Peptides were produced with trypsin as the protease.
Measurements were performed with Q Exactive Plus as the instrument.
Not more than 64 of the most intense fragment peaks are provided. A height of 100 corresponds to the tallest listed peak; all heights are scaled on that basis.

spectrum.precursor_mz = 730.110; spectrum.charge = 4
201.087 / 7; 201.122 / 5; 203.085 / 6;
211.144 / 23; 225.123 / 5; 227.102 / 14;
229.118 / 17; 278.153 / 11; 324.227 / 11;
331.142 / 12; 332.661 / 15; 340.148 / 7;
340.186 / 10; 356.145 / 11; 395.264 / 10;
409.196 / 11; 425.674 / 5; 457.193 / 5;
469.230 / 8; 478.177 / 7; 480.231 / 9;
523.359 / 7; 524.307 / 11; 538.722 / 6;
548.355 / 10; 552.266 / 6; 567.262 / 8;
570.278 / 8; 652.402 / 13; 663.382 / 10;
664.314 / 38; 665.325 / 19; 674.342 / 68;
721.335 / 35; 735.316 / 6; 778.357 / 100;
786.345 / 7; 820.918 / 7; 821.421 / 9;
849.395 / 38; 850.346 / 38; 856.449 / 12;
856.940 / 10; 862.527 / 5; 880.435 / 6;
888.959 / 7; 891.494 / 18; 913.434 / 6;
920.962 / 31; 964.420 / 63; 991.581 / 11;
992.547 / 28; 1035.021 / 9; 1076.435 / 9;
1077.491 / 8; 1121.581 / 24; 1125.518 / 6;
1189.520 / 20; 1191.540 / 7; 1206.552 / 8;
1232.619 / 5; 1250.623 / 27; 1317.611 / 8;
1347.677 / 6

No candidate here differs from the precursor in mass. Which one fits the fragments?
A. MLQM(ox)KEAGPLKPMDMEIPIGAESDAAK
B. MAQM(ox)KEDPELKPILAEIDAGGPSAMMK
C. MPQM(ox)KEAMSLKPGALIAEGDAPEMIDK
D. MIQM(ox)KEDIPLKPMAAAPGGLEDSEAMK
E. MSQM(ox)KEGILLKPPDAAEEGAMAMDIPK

B. Ion types: b and y; matched: 0 for A, 24 for B, 0 for C, 2 for D and 2 for E.

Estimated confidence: highly likely, 95%
Labelled peaks: {"201.087": "int AE", "201.122": "int ID-CO", "203.085": "b2", "211.144": "int PI", "227.102": "int PE", "229.118": "int ID", "278.153": "y2", "324.227": "int PIL", "331.142": "b3", "332.661": "y6^2", "340.186": "int PEL", "395.264": "int PILA", "409.196": "y3", "425.674": "b7^2", "478.177": "b4", "480.231": "y4", "524.307": "int PILAE", "538.722": "b9^2", "567.262": "y5", "664.314": "y6", "721.335": "y7", "735.316": "b6", "778.357": "y8", "786.345": "b7-CH4SO", "820.918": "b14^2", "821.421": "b14^2 isotope", "849.395": "y9", "850.346": "b7", "920.962": "b16^2", "964.420": "y10", "1035.021": "b18^2", "1076.435": "b9", "1125.518": "b10-CH4SO", "1189.520": "b10", "1206.552": "y12", "1317.611": "b11"}